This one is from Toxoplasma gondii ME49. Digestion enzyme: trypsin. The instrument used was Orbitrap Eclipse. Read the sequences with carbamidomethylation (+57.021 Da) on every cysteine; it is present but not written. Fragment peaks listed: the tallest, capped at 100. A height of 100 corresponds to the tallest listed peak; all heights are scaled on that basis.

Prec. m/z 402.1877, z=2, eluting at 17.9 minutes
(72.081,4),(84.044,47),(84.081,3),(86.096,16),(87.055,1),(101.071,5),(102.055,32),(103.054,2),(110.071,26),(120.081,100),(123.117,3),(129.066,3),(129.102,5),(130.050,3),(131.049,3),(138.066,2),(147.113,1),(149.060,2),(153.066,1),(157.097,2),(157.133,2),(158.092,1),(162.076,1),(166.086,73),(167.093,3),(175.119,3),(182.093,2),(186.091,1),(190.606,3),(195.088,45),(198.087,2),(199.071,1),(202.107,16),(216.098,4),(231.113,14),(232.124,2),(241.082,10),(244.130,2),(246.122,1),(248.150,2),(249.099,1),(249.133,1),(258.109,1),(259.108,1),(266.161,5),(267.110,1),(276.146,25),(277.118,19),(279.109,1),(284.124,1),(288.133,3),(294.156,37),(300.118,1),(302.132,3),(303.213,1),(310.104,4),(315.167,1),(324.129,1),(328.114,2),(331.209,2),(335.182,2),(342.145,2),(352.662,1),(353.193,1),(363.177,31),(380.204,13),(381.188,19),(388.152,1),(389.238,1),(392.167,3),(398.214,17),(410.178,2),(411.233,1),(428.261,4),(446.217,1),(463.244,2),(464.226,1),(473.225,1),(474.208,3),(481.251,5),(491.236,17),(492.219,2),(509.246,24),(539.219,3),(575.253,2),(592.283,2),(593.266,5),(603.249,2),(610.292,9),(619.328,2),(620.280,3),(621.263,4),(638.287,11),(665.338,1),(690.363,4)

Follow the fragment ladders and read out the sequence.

At charge 2+, a precursor m/z of 402.1877 gives a neutral mass of 802.361 Da.

b-ion ladder, read starting at the N-terminus, from a single proton (1.007):
b2 195.088: +194.081 = a gap, perhaps G + H
b3 294.156: +99.068 = V
b4 381.188: +87.032 = S
b5 509.246: +128.058 = Q
b6 638.287: +129.041 = E
How far from the last b ion to MH+ minus water? 147.07 = F

That gives [194.081 Da]VSQEF; these steps do not settle the rest.

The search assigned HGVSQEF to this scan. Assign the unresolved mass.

194.081 Da is HG, whose residues add up to 194.080.
The peptide's calculated mass is 802.361 Da.

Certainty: 0.99
Peak labels: 166.09 -> y1, 195.09 -> b2, 294.16 -> b3, 381.19 -> b4, 509.25 -> b5, 638.29 -> b6, 277.12 -> y2-H2O, 276.15 -> b3-H2O, 363.18 -> b4-H2O, 182.09 -> b4-H2O++, 491.24 -> b5-H2O, 492.22 -> b5-NH3, 246.12 -> b5-H2O++, 620.28 -> b6-H2O, 621.26 -> b6-NH3, 167.09 -> a2, 266.16 -> a3, 353.19 -> a4, 481.25 -> a5, 610.29 -> a6, 129.10 -> internal-GV-CO, 157.10 -> internal-GV, 198.09 -> internal-SQ-H2O, 216.10 -> internal-SQ, 244.13 -> internal-GVS, 258.11 -> internal-QE, 315.17 -> internal-VSQ, 72.08 -> imm V, 84.04 -> imm E-H2O, 101.07 -> imm Q, 102.06 -> imm E, 110.07 -> imm H, 120.08 -> imm F